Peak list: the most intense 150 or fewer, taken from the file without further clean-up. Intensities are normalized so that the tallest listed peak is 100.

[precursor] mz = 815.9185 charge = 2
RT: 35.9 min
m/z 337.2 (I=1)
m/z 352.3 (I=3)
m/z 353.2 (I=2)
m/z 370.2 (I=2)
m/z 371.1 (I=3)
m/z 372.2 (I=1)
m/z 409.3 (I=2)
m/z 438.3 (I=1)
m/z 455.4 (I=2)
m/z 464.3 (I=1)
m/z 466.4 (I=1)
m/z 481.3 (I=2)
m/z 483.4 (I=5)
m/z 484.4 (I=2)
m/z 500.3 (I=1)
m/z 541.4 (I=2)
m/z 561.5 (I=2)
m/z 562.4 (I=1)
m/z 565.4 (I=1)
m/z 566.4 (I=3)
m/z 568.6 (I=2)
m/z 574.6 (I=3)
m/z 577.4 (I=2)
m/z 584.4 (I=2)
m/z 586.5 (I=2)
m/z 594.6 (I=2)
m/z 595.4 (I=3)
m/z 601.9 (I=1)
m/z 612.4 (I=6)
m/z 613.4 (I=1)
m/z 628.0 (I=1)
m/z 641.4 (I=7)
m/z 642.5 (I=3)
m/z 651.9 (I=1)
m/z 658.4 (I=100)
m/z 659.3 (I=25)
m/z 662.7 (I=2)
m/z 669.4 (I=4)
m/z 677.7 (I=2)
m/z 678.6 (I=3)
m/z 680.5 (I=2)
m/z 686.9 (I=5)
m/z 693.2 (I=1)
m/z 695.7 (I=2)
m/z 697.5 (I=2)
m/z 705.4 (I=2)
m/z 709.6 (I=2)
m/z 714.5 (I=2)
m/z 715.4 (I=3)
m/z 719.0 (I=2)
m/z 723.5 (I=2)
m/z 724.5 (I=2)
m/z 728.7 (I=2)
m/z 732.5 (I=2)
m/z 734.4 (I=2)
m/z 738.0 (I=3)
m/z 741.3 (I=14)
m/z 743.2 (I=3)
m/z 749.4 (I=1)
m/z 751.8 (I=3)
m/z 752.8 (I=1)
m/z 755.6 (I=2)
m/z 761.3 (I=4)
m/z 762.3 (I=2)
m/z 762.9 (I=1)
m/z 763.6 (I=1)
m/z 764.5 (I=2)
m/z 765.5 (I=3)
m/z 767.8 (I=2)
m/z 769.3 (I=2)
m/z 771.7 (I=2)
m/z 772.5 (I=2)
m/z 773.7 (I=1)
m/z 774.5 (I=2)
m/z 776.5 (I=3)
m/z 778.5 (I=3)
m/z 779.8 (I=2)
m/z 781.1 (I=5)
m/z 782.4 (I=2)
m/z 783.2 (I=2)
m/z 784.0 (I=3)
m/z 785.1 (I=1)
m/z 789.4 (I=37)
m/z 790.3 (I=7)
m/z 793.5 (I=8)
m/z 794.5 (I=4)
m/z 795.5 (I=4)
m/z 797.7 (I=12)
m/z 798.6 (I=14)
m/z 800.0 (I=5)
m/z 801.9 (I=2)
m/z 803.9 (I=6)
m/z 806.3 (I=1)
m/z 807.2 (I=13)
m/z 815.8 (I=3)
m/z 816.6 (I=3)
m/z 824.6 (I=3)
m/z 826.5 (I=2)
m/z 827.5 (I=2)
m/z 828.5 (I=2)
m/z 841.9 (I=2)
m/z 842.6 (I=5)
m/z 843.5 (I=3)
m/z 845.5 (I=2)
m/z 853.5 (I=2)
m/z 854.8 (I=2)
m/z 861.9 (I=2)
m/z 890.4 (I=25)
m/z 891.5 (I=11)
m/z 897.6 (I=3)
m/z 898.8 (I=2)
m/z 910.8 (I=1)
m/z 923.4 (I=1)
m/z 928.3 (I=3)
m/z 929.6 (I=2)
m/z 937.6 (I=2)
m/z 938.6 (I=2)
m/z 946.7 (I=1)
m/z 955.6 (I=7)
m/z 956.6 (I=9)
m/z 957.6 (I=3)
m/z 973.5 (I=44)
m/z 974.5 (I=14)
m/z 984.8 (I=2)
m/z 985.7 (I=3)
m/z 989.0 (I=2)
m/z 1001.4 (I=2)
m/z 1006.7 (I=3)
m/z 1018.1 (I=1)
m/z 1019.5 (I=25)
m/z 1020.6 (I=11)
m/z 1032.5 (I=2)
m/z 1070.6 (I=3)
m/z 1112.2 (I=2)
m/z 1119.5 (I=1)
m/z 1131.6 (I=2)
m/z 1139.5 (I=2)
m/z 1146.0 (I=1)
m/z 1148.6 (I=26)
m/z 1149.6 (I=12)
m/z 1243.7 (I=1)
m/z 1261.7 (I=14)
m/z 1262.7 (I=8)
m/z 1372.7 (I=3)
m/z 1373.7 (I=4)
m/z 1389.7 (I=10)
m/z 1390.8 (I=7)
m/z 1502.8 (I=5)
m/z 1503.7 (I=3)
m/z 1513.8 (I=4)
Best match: KLQLEETMPS(-h2o)PYGR, favoured
Peak labels:
ion	m/z
b3-H2O	352.3
b4	483.4
b4 M+1	484.4
a5	584.4
b5-NH3	595.4
b5	612.4
b5 M+1	613.4
y6-NH3	641.4
y6-NH3 M+1	642.5
y6	658.4
y6 M+1	659.3
b6	741.3
y7	789.4
y7 M+1	790.3
parent-H2O^2	807.2
b7	842.6
b7 M+1	843.5
y8	890.4
y8 M+1	891.5
b8-H2O	955.6
b8-NH3	956.6
b8-NH3 M+1	957.6
b8	973.5
b8 M+1	974.5
y9	1019.5
y9 M+1	1020.6
b9	1070.6
y10-NH3	1131.6
y10	1148.6
y10 M+1	1149.6
y11	1261.7
y11 M+1	1262.7
y12-NH3	1372.7
y12	1389.7
y12 M+1	1390.8
y13	1502.8
y13 M+1	1503.7

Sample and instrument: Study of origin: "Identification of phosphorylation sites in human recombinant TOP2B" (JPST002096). The sample was prepared from Homo sapiens. Experimental condition: strain: HEK293 (protein source); material: recombinant deubiquitinated TOP2B protein, gel band; method: nano C18 LC-MS/MS, LTQ-Orbitrap Velos Pro, CID top-10. Protein cleavage by trypsin. Fragmentation was carried out by CID. Expect fragment mass errors of up to 0.5 m/z.